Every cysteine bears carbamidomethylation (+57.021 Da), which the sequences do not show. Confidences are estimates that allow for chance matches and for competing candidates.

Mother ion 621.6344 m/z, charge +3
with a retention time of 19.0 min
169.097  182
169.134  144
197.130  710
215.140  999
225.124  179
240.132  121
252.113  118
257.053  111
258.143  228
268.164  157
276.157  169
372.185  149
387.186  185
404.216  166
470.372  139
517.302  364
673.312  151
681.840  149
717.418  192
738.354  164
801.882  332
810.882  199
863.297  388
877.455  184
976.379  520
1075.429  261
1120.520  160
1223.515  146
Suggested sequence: EIEENKENCSIIQEK
Match probability: 0.99
Modified residues: only the fixed ones; Molecular formula: C76H127N21O31S; Calculated mass: 1861.8728 Da; Error: +4.6 ppm; Cleavages seen: 8 of 14; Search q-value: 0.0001; Precursor neutral mass: 1861.881 Da; Residues the ladder does not order: E1-I2, N5-K6, E7-N8, S10-I11, E14-K15
What each peak is: 215.140 a_2 | 517.302 y_4 | 801.882 y_13-H2O++ | 258.143 y_2-H2O | 810.882 y_13++ | 717.418 y_6 | 387.186 y_3-NH3 | 877.455 y_7 | 225.124 b_2-H2O | 276.157 y_2 | 404.216 y_3 | 1120.520 y_9 | 681.840 y_11++ | 372.185 b_6++

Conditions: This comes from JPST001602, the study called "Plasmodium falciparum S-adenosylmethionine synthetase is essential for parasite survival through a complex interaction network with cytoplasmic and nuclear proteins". Sample details: organism: Plasmodium falciparum; strain: NF54; extract: streptavidin pull-down of biotinylated proteins; method: nanoLC-MS/MS Orbitrap Exploris 480 DDA positive mode. Digested with trypsin. Ion dissociation was performed by HCD.